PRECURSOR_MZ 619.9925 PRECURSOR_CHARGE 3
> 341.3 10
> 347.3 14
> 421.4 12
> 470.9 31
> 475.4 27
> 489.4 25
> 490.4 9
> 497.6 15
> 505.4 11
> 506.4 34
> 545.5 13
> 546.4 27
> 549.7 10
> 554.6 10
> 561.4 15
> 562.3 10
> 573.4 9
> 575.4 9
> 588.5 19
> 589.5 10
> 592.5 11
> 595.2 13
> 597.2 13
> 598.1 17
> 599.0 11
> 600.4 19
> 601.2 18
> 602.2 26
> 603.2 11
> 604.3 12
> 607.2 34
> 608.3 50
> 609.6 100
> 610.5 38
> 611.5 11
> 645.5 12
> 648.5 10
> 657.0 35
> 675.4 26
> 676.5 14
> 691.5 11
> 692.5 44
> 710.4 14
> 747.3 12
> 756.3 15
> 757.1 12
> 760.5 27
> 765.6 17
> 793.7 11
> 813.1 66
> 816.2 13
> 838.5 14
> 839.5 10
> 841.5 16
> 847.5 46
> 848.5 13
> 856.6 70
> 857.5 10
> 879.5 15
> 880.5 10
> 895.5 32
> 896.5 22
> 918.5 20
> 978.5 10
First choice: QVTPGQVMVASDVAQLSK
Assignment confidence: high
Mods: none | Theoretical neutral mass: 1856.9666 Da | Precursor error: -5.9 ppm | Share of listed intensity explained: 42% | Cleavages seen: 13 of 17 | Measured neutral mass: 1856.956 Da
Peak assignments:
> 341.3 10 (?)
> 347.3 14 (y3)
> 421.4 12 (?)
> 470.9 31 (b9^2)
> 475.4 27 (y4)
> 489.4 25 (?)
> 490.4 9 (?)
> 497.6 15 (?)
> 505.4 11 (?)
> 506.4 34 (b10^2)
> 545.5 13 (?)
> 546.4 27 (y5)
> 549.7 10 (?)
> 554.6 10 (?)
> 561.4 15 (?)
> 562.3 10 (?)
> 573.4 9 (?)
> 575.4 9 (?)
> 588.5 19 (?)
> 589.5 10 (?)
> 592.5 11 (?)
> 595.2 13 (?)
> 597.2 13 (?)
> 598.1 17 (?)
> 599.0 11 (?)
> 600.4 19 (?)
> 601.2 18 (?)
> 602.2 26 (?)
> 603.2 11 (?)
> 604.3 12 (?)
> 607.2 34 (b12^2)
> 608.3 50 (?)
> 609.6 100 (?)
> 610.5 38 (?)
> 611.5 11 (?)
> 645.5 12 (y6)
> 648.5 10 (?)
> 657.0 35 (b13^2)
> 675.4 26 (?)
> 676.5 14 (?)
> 691.5 11 (?)
> 692.5 44 (b14^2)
> 710.4 14 (b7)
> 747.3 12 (?)
> 756.3 15 (?)
> 757.1 12 (?)
> 760.5 27 (y7)
> 765.6 17 (y15^2)
> 793.7 11 (?)
> 813.1 66 (b16^2)
> 816.2 13 (y16^2)
> 838.5 14 (?)
> 839.5 10 (?)
> 841.5 16 (b8)
> 847.5 46 (y8)
> 848.5 13 (y8 iso1)
> 856.6 70 (b17^2)
> 857.5 10 (?)
> 879.5 15 (?)
> 880.5 10 (?)
> 895.5 32 (?)
> 896.5 22 (?)
> 918.5 20 (y9)
> 978.5 10 (?)

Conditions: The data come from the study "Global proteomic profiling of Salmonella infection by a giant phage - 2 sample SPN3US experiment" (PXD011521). Peptides were produced with trypsin as the protease. Run on LTQ Orbitrap Velos. Fragment tolerance: 0.5 m/z.